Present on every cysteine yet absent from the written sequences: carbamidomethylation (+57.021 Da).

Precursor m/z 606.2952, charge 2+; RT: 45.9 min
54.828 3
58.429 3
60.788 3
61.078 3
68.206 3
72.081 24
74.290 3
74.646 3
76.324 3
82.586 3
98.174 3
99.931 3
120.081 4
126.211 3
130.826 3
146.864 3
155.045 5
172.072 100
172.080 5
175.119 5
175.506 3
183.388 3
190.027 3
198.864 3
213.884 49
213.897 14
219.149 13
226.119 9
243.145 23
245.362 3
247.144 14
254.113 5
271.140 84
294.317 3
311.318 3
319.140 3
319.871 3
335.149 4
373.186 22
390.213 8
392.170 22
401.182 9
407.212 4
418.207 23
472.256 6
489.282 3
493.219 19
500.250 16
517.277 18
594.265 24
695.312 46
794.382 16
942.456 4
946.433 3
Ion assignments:
y1 +R: 175.119
y2 +C: 335.149
y3 +G: 392.170
y4 +T: 493.219
y5 +T: 594.265
y6 +T: 695.312
y7 +V: 794.382
b2 +GN: 172.072
b3 +V: 271.140
b4 +F: 418.207
b5 +V: 517.277
b2-NH3: 155.045
b3-NH3: 254.113
b4-NH3: 401.182
b5-NH3: 500.250
a3: 243.145
a4: 390.213
a5: 489.282
internal VF-CO: 219.149
internal VF: 247.144
immonium V: 72.081
immonium F: 120.081
Top candidate: GNVFVTTTGCR
Confidence: 0.99
PTMs: only the fixed ones | Precursor mass error: -0.5 ppm | Bonds covered: 9 of 10 | Species: Cryptococcus neoformans | Measured neutral mass: 1210.576 Da | Order not fixed by the main ion series: G1-N2

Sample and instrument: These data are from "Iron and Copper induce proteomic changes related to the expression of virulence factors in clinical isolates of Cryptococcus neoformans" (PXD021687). Taxon: Cryptococcus neoformans VNI. Recorded for this sample: strain: clinical isolate 2807 (VNI); material: cytoplasmic protein extract of yeast cells; medium: minimal medium. Digestion was done with trypsin. Instrument for these spectra: Q Exactive HF.